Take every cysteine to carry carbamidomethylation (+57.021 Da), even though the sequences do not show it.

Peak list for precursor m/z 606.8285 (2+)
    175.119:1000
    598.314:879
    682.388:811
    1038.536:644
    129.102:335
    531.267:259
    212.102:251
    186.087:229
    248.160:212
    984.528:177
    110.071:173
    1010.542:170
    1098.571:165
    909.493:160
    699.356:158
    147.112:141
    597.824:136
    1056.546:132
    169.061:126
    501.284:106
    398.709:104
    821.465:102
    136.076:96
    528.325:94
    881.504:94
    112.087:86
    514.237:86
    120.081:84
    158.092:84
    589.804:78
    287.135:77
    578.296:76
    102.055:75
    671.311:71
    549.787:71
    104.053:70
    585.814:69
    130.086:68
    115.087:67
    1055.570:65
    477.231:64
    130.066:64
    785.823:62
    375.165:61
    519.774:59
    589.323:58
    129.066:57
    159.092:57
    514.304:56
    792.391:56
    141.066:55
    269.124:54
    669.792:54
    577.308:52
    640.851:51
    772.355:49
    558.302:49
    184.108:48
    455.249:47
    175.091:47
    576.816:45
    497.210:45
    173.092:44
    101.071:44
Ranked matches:
- PNYRPAPIER	99%
Modified residues: none
Explained intensity: 67%
Cleavages seen: 8 of 9
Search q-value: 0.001
Observed mass: 1211.642 Da
What each peak is:
m/z 175.119: y1
m/z 514.304: y4
m/z 682.388: y6
m/z 501.284: y8++
m/z 558.302: y9++
m/z 212.102: b2
m/z 375.165: b3
m/z 531.267: b4
m/z 699.356: b6
m/z 398.709: b7++
m/z 909.493: b8
m/z 455.249: b8++
m/z 1038.536: b9
m/z 519.774: b9++
m/z 158.092: y1-NH3
m/z 287.135: y2-NH3
m/z 821.465: y7-NH3
m/z 984.528: y8-NH3
m/z 1098.571: y9-NH3
m/z 549.787: y9-NH3++
m/z 514.237: b4-NH3
m/z 184.108: a2
m/z 881.504: a8
m/z 1010.542: a9
m/z 597.824: parent-H2O++
m/z 598.314: parent-NH3++
m/z 102.055: E immonium
m/z 112.087: R-NH3 immonium
m/z 136.076: Y immonium

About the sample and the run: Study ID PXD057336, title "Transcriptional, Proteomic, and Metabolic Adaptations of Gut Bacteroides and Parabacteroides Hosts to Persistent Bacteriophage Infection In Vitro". Protease for the digest: trypsin. The mass spectrometer used was Orbitrap Exploris 480, with HCD as the fragmentation method.